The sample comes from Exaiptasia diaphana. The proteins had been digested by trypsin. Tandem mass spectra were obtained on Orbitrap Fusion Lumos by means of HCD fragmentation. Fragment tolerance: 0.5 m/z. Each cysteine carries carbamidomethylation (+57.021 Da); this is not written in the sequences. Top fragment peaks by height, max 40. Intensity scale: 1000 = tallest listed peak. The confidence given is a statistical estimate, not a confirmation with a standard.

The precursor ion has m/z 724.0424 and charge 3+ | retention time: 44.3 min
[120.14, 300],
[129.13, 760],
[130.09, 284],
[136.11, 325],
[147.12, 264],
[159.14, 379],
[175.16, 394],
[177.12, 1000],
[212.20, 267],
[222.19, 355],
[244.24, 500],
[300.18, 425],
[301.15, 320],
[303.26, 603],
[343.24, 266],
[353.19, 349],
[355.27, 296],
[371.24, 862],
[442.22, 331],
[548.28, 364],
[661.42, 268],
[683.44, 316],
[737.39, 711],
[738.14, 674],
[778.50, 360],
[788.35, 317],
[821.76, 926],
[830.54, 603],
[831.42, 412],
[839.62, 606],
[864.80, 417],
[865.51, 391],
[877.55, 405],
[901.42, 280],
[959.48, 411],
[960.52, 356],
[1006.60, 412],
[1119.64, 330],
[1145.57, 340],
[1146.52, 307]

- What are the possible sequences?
  [Gln->pyro-Glu]-QSTAASPAPEKIEVFVNDKR (high)

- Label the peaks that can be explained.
  * 120.14 = imm. F
* 175.16 = y1+
* 300.18 = b3+
* 303.26 = y2+
* 343.24 = a4+
* 353.19 = b4-H2O+
* 371.24 = b4+
* 442.22 = b5+
* 548.28 = y14+++
* 737.39 = y12++
* 778.50 = y6+
* 821.76 = y14++
* 877.55 = y7+
* 1006.60 = y8+
* 1119.64 = y9+

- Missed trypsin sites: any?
  Uncut after K11 and K19; total 2.